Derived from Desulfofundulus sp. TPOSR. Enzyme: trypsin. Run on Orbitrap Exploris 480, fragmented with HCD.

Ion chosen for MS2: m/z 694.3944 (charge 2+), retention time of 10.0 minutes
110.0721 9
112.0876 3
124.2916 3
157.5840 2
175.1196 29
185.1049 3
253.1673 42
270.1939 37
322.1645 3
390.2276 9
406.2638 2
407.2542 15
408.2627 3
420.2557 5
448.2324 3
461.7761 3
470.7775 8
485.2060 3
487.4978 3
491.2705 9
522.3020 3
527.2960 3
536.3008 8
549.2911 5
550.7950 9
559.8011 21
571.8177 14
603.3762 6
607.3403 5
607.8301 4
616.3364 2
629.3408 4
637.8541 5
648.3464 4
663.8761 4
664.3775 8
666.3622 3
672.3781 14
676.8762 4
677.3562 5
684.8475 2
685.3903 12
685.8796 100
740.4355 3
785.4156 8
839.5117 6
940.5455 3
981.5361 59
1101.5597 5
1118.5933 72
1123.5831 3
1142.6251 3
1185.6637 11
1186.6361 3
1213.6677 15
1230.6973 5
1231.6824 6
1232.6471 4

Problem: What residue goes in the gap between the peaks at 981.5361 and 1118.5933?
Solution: Peak-to-peak difference 137.0572; matches histidine (H), residue mass 137.0589.

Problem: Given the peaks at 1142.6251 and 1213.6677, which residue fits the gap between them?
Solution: The residue mass of alanine (A) is 71.0371, which matches the gap of 71.0426.

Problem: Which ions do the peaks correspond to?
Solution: 175.1196 [y1], 448.2324 [y4], 549.2911 [y5], 648.3464 [y6], 785.4156 [y7], 981.5361 [y9], 491.2705 [y9^2], 1118.5933 [y10], 559.8011 [y10^2], 637.8541 [y11^2], 270.1939 [b2], 407.2542 [b3], 603.3762 [b5], 740.4355 [b6], 839.5117 [b7], 420.2557 [b7^2], 940.5455 [b8], 470.7775 [b8^2], 536.3008 [b9^2], 1142.6251 [b10], 571.8177 [b10^2], 1213.6677 [b11], 607.3403 [b11^2], 1101.5597 [y10-17], 550.7950 [y10-18^2], 629.3408 [y11-17^2], 253.1673 [b2-17], 390.2276 [b3-17], 461.7761 [b8-18^2], 527.2960 [b9-18^2], 685.3903 [precursor-18^2], 685.8796 [precursor-17^2], 110.0721 [immonium H], 112.0876 [immonium R-17]

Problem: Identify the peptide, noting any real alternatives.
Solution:
1) IRHPVHVTMAAR (confidence 99%)

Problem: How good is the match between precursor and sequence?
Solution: Theoretical m/z = 694.3906, thus error = +5.5 ppm.

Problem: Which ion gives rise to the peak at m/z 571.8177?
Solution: m/z 571.8177: b10^2, the first 10 residues (IRHPVHVTMA), charge 2+.

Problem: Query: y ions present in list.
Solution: y1, y4, y5, y6, y7, y9, y10 and y11.